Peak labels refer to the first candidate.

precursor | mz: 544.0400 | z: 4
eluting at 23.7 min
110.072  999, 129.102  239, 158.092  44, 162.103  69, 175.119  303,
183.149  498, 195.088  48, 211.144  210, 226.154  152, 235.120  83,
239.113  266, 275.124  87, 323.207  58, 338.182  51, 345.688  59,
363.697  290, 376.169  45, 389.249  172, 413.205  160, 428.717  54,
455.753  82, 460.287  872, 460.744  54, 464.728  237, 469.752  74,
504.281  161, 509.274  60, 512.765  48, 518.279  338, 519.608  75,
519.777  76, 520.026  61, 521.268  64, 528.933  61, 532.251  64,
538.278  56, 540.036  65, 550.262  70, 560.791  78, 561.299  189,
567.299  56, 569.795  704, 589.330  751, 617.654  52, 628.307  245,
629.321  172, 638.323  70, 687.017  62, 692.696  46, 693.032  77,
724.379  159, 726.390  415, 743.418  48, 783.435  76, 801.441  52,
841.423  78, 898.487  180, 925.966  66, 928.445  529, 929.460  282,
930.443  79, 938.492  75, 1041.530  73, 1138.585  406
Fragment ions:
110.072 → imm(H)
158.092 → y1-NH3
175.119 → y1
183.149 → int. PL-CO
211.144 → int. PL
226.154 → int. PK
235.120 → int. HP
239.113 → int. TH
275.124 → int. HH
323.207 → b3
338.182 → int. THV
363.697 → y6^2+
389.249 → y3
413.205 → int. PLSD
460.287 → y4
464.728 → y8^2+
509.274 → b9-H2O^2+
518.279 → b9^2+
519.777 → y18^4+
520.026 → y18^4+ isotope
521.268 → y9^2+
528.933 → b14^3+
538.278 → y14^3+
550.262 → int. PLSDH
560.791 → y10-H2O^2+
569.795 → y10^2+
589.330 → y5
617.654 → y16^3+
629.321 → b17^3+
638.323 → y11^2+
692.696 → y18^3+
693.032 → y18^3+ isotope
724.379 → b13^2+
726.390 → y6
743.418 → b7-H2O
841.423 → y7
898.487 → b8
925.966 → y16^2+
928.445 → y8
1041.530 → y9
1138.585 → y10
Peptide: PPKTHVTHHPLSDHEATLR 0.50; PPKTHVTHHPISDHEATLR 0.50
Mass alone cannot separate the I and L versions.

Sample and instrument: Sample from Homo sapiens. Tandem mass spectra were obtained by HCD.